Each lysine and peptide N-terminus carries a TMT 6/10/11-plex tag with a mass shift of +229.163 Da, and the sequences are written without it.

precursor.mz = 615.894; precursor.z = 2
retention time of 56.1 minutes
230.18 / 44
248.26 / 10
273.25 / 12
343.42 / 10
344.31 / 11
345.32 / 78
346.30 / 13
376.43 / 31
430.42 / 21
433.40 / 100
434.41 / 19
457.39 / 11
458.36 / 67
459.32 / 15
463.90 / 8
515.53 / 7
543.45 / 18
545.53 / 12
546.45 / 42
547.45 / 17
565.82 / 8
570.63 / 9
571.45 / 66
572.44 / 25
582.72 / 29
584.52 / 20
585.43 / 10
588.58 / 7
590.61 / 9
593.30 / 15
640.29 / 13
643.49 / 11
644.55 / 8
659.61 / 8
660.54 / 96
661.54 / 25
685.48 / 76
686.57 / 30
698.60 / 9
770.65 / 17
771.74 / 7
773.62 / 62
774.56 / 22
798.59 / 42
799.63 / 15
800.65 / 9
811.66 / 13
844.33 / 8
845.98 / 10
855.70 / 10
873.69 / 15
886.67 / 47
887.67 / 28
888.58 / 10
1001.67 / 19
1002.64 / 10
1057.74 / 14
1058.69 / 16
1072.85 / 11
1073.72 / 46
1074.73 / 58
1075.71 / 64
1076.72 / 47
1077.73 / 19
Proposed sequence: N(+0.98)LLLNGK
Conf.: 0.50
Competing matches: N(+0.98)IIINGK, 0.50
I/L variants: identical fragment masses.
Fragment matches, taking the likeliest candidate:
345.32 b1+
376.43 y1+
430.42 a2+
433.40 y2+
434.41 y2+ 13C
458.36 b2+
459.32 b2+ 13C
543.45 a3+
547.45 y3+
571.45 b3+
572.44 b3+ 13C
643.49 y4-NH3+
660.54 y4+
661.54 y4+ 13C
773.62 y5+
774.56 y5+ 13C
798.59 b5+
799.63 b5+ 13C
855.70 b6+
886.67 y6+
887.67 y6+ 13C

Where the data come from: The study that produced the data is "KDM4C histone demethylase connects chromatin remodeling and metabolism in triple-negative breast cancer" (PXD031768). The biological source of the sample is Homo sapiens. Conditions of this sample: extract: KDM4C chromatin immunoprecipitation (RIME). The protein sample was treated with trypsin for digestion. Fragmentation: CID; instrument: LTQ Orbitrap Velos. Fragment masses are of low resolution, good to about 0.5 m/z.